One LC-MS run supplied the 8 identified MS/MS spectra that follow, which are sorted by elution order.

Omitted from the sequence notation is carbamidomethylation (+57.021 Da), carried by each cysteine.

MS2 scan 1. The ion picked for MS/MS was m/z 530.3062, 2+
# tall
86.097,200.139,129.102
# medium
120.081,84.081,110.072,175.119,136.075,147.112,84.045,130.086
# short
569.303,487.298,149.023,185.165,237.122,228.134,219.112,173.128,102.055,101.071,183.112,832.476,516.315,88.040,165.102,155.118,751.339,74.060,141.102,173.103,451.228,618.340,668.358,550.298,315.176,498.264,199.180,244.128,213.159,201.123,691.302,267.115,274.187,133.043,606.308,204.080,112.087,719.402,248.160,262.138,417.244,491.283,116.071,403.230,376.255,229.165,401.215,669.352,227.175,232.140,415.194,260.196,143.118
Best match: NILLDDKTK
Assignment confidence: secure
Could also be: none close
Mass error: +0.6 ppm
Peak labels:
74.060,Imm-T
84.081,Imm-K-NH3
86.097,Imm-L/I
88.040,Imm-D
129.102,y1-H2O
130.086,y1-NH3
147.112,y1
200.139,a2
228.134,b2
248.160,y2
376.255,y3
491.283,y4
606.308,y5
832.476,y7

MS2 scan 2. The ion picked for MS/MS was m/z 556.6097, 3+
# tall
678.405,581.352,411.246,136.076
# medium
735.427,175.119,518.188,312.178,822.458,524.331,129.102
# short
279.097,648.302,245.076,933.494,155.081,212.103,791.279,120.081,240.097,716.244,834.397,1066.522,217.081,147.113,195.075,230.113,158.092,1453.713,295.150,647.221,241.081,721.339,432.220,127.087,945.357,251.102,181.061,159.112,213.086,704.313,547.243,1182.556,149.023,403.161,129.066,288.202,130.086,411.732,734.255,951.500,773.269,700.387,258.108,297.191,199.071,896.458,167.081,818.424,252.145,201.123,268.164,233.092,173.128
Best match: QAGHGNVGISVTDEAGR
Assignment confidence: probable
Could also be: none close
Mass error: +3.0 ppm
Peak labels:
158.092,y1-NH3
175.119,y1
240.097,b3-NH3
432.220,y4
547.243,y5
648.302,y6
704.313,b8-NH3
721.339,b8
834.397,y8

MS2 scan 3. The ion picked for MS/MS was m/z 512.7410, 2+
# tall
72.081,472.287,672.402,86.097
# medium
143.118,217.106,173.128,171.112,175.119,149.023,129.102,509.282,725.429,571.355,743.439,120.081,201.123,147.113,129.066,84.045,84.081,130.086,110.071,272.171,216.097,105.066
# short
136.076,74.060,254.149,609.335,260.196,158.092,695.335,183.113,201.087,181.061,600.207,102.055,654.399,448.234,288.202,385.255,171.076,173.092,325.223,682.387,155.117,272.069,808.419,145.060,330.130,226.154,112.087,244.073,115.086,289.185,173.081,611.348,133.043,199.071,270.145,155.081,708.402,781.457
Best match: QCAEEFLK
Assignment confidence: probable
Could also be: none close
Mass error: -2.0 ppm
Peak labels:
84.045,Imm-E-H2O
84.081,Imm-K-NH3
86.097,Imm-L/I
102.055,Imm-E
120.081,Imm-F
129.102,y1-H2O
130.086,y1-NH3
133.043,Imm-C(cam)
147.113,y1
260.196,y2
272.069,b2-NH3
600.207,b5-H2O

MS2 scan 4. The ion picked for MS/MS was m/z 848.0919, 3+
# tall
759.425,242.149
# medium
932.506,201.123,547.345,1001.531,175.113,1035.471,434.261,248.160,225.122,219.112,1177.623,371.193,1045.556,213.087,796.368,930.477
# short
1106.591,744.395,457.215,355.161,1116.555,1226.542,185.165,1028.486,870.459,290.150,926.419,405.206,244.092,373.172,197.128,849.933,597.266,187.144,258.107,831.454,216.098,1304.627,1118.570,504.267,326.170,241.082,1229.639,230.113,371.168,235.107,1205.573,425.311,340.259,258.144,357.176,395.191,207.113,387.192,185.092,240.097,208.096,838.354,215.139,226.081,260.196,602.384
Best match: LQEETNNDKIQDINQPDLSVTK
Assignment confidence: probable
Could also be: none close
Mass error: -0.8 ppm
Peak labels:
225.122,b2-NH3
242.149,b2
248.160,y2
326.170,internal-PDL
357.176,internal-IQD
371.193,b3
434.261,y4
547.345,y5
759.425,y7
870.459,y8-NH3
1001.531,y9
1229.639,y11

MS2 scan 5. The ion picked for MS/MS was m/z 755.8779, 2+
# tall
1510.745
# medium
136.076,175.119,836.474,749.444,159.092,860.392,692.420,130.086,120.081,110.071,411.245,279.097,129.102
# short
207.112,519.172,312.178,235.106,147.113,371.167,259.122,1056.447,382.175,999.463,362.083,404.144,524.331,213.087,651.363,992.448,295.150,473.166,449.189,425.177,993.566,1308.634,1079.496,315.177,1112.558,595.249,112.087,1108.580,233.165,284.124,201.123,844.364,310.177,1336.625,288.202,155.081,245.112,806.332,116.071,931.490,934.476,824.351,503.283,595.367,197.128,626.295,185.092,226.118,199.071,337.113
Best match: SFFLRPGECLER
Assignment confidence: probable
Could also be: none close
Mass error: +0.9 ppm
Peak labels:
112.087,Imm-R-NH3
120.081,Imm-F
175.119,y1
207.112,a2
235.106,b2
284.124,internal-PGE
382.175,b3
651.363,b5
860.392,y7
934.476,b8
999.463,y8-NH3
1112.558,y9-NH3
1308.634,a11
1336.625,b11
1510.745,p
Apparently also in the isolation window: NPHSAESTWLSPDAM[Oxidation]ANMYK, charge 3, m/z 756.00; its peaks: y1 147.113, y2 310.177, y5 626.295, b8 824.351, y7 844.364, y9 1056.447

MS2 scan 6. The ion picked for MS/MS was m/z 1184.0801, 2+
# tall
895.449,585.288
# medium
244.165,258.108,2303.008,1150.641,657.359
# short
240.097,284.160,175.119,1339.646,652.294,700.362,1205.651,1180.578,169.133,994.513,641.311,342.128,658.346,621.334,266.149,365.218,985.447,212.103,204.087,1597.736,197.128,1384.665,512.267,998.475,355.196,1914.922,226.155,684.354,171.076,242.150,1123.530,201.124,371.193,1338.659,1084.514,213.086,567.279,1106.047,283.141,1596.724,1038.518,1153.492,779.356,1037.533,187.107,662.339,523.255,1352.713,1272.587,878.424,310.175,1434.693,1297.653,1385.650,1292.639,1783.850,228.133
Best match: TSSIPVSVEESAGEVPNVPDEPK
Assignment confidence: probable
Could also be: none close
Mass error: -1.4 ppm
Peak labels:
169.133,internal-PV-CO
171.076,b2-H2O
187.107,internal-VS
197.128,internal-PV
201.124,internal-SI
212.103,internal-PN
213.086,internal-PD
226.155,y2-H2O
244.165,y2
258.108,b3-H2O
266.149,internal-PVS-H2O
284.160,internal-PVS
342.128,internal-PDE
355.196,y3-H2O
371.193,b4-H2O
512.267,internal-PVSVE
567.279,y5-H2O
585.288,y5
641.311,internal-PVSVEE
652.294,internal-PNVPDE
684.354,y6
878.424,y8-NH3
895.449,y8
994.513,y9
1037.533,y20-H2O++
1180.578,y11
1338.659,y13
1596.724,y15

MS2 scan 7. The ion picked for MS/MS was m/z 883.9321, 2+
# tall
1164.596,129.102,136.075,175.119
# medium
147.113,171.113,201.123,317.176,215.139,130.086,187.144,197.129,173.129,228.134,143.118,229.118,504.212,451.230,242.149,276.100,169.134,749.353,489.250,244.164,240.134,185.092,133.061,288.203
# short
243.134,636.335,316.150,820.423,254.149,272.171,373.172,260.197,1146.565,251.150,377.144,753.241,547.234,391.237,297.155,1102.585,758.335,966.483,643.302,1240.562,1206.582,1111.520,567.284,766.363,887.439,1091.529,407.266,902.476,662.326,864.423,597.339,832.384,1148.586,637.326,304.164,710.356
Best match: MGSLDVPSTGSVNDFLK
Assignment confidence: probable
Could also be: none close
Mass error: -3.4 ppm
Peak labels:
129.102,y1-H2O
130.086,y1-NH3
147.113,y1
260.197,y2
276.100,b3
316.150,internal-SLD
373.172,internal-GSLD
377.144,internal-NDF
407.266,y3
504.212,b5
636.335,y5
1164.596,y11

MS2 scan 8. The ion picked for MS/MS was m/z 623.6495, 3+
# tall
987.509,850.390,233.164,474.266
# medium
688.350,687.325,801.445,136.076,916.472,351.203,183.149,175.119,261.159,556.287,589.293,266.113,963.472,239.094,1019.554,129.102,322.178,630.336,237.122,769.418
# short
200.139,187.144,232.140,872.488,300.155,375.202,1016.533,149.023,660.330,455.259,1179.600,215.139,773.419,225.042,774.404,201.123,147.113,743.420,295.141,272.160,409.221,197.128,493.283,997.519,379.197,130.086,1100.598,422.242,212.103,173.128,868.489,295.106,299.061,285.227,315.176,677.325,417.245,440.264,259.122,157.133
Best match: NPTITYYCLLHAFQK
Assignment confidence: probable
Could also be: none close
Mass error: -1.3 ppm
Peak labels:
129.102,y1-H2O
130.086,y1-NH3
136.076,Imm-Y
147.113,y1
212.103,b2
295.141,b3-H2O
422.242,y3
493.283,y4
630.336,y5
743.420,y6
1016.533,y8
1179.600,y9
Apparently also in the isolation window: EGPIYMFFSR, charge 2, m/z 623.80; its peaks: y1 175.119, y3 409.221, y4 556.287, y5 687.325, y6 850.390, y7 963.472

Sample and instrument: Taxonomy: Schistosoma mansoni. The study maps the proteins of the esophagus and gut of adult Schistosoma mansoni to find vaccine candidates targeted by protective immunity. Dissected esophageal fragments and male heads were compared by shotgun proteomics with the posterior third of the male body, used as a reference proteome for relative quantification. The sample: material: male posterior third (back end); time: adult, 45 days after mouse infection; sex: male. Peptides were produced with trypsin as the protease.